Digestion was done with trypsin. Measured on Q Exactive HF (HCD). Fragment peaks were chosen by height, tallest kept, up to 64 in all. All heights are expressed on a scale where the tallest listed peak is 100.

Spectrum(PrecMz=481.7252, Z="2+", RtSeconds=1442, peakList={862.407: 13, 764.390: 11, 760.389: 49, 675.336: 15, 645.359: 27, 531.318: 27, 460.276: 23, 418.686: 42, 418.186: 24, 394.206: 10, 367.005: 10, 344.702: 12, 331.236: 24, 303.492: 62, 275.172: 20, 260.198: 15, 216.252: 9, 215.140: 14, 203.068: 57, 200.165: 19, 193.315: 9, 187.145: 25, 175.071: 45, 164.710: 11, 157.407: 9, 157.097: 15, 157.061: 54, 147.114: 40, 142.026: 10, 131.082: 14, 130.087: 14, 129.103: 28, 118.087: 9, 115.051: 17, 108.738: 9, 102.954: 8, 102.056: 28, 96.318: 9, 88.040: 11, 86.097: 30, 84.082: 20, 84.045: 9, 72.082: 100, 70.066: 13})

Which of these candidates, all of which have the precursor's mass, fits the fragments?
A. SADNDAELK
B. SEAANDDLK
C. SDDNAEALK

Select C (SDDNAEALK).

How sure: 99%
Fragment ions:
- 84.045: imm(E-H2O)
- 84.082: imm(K-NH3)
- 86.097: imm(L/I)
- 88.040: imm(D)
- 102.056: imm(E)
- 129.103: y(1)-H2O
- 130.087: y(1)-NH3
- 147.114: y(1)
- 175.071: a(2)
- 203.068: b(2)
- 260.198: y(2)
- 331.236: y(3)
- 460.276: y(4)
- 531.318: y(5)
- 645.359: y(6)
- 760.389: y(7)